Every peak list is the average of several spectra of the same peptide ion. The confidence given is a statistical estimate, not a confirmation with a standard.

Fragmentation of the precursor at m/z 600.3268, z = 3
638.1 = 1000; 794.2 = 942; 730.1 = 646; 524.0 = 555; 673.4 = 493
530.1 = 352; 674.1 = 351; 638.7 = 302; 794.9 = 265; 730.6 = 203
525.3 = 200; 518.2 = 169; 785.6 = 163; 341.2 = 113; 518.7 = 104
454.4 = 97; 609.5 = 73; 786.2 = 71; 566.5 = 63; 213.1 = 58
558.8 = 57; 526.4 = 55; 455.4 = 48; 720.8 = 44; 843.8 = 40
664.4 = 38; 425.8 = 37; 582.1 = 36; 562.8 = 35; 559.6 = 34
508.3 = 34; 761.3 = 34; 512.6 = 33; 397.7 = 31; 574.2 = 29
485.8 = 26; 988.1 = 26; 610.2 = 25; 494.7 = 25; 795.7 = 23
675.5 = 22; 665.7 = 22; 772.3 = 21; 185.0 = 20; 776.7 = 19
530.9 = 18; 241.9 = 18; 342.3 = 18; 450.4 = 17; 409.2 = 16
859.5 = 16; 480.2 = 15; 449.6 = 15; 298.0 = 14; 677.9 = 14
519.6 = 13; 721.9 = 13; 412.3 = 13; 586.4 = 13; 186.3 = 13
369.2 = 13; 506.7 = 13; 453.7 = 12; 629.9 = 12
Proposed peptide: LVQLAGTQESVDSAKPR (secure, 98%)
PTMs: none; Calculated monoisotopic mass: 1797.9585 Da; Bond coverage: 11 of 16; Taxon: Rattus norvegicus; Residues the ladder does not order: D12-R17
Annotation:
213.1 b2
341.2 b3
454.4 b4
494.7 y9 2+
508.3 b5-NH3
525.3 b5
526.4 b5 isotope
530.1 y15 3+
558.8 y10 2+
609.5 y11 2+
638.1 y12 2+
673.4 y6
730.1 y14 2+
772.3 y7
794.2 y15 2+
843.8 y16 2+
859.5 y8

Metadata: Species: Rattus norvegicus. Fragmentation method: CID. Low-resolution MS/MS; allow 0.5 m/z on fragment masses.